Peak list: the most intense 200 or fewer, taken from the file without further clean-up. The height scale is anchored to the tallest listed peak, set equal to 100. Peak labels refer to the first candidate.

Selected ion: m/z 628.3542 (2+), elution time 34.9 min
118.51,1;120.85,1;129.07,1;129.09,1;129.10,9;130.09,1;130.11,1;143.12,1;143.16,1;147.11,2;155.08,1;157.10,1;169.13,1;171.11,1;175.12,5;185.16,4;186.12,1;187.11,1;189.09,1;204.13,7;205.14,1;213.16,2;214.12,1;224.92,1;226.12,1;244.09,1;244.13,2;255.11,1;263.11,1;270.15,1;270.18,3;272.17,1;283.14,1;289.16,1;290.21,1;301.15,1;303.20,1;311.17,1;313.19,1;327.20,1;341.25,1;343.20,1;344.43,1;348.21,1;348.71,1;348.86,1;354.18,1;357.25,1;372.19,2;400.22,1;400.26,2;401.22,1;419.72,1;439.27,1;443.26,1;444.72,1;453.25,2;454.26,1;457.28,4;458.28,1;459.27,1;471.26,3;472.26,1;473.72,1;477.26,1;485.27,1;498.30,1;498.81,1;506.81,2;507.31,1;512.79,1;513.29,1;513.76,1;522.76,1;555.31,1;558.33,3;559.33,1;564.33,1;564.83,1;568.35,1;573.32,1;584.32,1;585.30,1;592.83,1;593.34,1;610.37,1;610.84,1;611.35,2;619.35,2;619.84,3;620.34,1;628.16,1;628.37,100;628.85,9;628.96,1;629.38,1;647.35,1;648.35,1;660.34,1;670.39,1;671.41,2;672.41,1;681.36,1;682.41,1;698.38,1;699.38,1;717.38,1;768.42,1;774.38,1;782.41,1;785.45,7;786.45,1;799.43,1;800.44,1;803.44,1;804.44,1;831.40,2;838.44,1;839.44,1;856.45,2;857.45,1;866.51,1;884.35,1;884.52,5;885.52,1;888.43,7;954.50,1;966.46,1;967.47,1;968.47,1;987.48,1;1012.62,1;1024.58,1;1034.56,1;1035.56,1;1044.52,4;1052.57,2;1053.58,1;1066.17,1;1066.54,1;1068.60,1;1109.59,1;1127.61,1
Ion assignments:
ion	m/z
y_1-H2O+	129.10
y_2+	204.13
y_8+	785.45
y_9+	884.52
y_5+	457.28
b_5+	471.26
y_6+	558.33
p-NH3++	619.84
b_4+	372.19
y_10++	506.81
b_9+	856.45
b_5-H2O+	453.25
p-H2O++	619.35
int. DK	244.13
y_7+	671.41
y_1+	147.11
y_4+	400.26
b_11+	1052.57
b_7+	698.38
y_9+ 13C	885.52
b_8+	799.43
y_2-H2O+	186.12
y_8+ 13C	786.45
y_12++	592.83
y_11++	564.33
b_6+	585.30
p-NH3++ 13C	620.34
a_5+	443.26
y_1-NH3+	130.09
y_10++ 13C	507.31
y_6+ 13C	559.33
b_4-H2O+	354.18
b_3+	244.09
b_9-H2O+	838.44
y_3+	303.20
int. GDK	301.15
b_12+	1109.59
b_11-H2O+	1034.56
y_7-H2O++	327.20
b_5+ 13C	472.26
b_9+ 13C	857.45
b_7-NH3+	681.36
b_7+ 13C	699.38
b_10++	477.26
y_2-NH3+	187.11
b_8-NH3+	782.41
y_2+ 13C	205.14
a_11+	1024.58
int. VG	157.10
b_9-H2O++	419.72
y_8-NH3+	768.42
y_7+ 13C	672.41
y_5+ 13C	458.28
b_2+	129.07
b_11-H2O+ 13C	1035.56
y_12++ 13C	593.34
b_9-H2O+ 13C	839.44
int. VN	214.12
int. DKV	343.20
a_7+	670.39
y_9-H2O+	866.51
y_10+	1012.62
int. GPVG	311.17
int. GP	155.08
y_12-NH3++	584.32
y_1-H2O+ 13C	130.11
y_11++ 13C	564.83
b_8++	400.22
Peptide matches: {"AGDKVNLTGPVGK": 0.99}
Elemental formula: C54H94N16O18 | Calculated monoisotopic mass: 1254.6932 Da | Matched intensity: 35% | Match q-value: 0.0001 | Organism: Marchantia polymorpha | Order taken from the database: none
Another precursor seems to contribute: VIGVGGGGSNAVNR, 2+, precursor 628.84. Ions: y_1+ 175.12, b_2+ 213.16, b_3+ 270.18, y_2+ 289.16, y_4+ 459.27, y_6+ 660.34, y_8+ 774.38, y_9+ 831.40, y_10+ 888.43, y_12+ 1044.52

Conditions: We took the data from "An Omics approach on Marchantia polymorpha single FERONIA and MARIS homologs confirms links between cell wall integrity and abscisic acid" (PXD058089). organism=Marchantia polymorpha. Experimental condition: run type: fraction series; material: thallus with rhizoids; pooled conditions: Tak-1, Tak-2, Mpfer-1, Mpmri-1; extract: strong cation exchange fractionation; fraction: SCX fraction 5. The enzyme used for digestion was trypsin. Fragment spectra were generated by HCD and measured on Q Exactive Plus.